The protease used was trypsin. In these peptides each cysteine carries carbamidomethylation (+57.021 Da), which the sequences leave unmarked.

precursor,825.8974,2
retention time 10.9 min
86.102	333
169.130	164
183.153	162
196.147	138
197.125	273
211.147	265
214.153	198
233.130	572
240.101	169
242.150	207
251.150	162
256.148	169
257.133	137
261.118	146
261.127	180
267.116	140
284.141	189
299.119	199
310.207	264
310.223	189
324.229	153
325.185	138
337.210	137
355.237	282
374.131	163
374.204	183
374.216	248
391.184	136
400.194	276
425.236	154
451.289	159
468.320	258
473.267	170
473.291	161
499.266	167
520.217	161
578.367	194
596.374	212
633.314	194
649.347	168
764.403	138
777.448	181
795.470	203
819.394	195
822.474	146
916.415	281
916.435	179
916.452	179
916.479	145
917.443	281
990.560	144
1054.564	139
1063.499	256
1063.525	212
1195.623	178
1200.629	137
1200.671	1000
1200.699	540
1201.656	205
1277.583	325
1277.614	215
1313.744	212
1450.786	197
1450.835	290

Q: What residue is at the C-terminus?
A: Lysine, i.e. K.

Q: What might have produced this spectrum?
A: M(ox)LIDVFPWIEDEK
Probability correct: 0.99
Other contenders: none found

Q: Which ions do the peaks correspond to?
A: {"233.130": "a2+", "261.127": "b2+", "374.216": "b3+", "391.184": "y3+", "520.217": "y4+", "633.314": "y5+", "819.394": "y6+", "916.435": "y7+", "1063.499": "y8+", "1277.614": "y10+"}
Looks chimeric with: QILIQQALGSNDPIVYVHLPIILDETSGKK (4+, m/z 826.45): b2+ 242.150, b3+ 355.237, b4+ 468.320, b7+ 795.470, y13+ 1450.835